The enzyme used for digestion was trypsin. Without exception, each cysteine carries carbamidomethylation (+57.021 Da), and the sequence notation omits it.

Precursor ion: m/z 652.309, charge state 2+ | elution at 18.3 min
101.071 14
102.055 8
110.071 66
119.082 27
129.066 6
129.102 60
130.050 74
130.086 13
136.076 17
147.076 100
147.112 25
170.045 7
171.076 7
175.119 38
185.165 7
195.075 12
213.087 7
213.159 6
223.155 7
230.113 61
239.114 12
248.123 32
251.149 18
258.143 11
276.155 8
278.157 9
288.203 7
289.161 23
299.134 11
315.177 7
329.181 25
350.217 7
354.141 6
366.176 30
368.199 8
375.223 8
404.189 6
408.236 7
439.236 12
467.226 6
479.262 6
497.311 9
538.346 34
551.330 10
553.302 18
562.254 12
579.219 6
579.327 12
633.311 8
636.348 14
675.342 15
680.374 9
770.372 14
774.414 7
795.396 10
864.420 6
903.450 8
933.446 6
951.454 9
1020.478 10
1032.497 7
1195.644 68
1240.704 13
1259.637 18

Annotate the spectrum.
147.076 is y1, 248.123 is y2, 230.113 is b2, 329.181 is b3, 579.327 is b5, 680.374 is b6, 795.396 is b7, 129.066 is y1-H2O, 130.050 is y1-NH3, 213.087 is b2-NH3, 864.420 is b8-H2O, 951.454 is b9-H2O, 551.330 is a5, 350.217 is VLH internal, 354.141 is HTD internal, 467.226 is LHTD internal, 101.071 is immonium Q, 110.071 is immonium H

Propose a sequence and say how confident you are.
TQVLHTDSSSTQ
Est. probability: 99%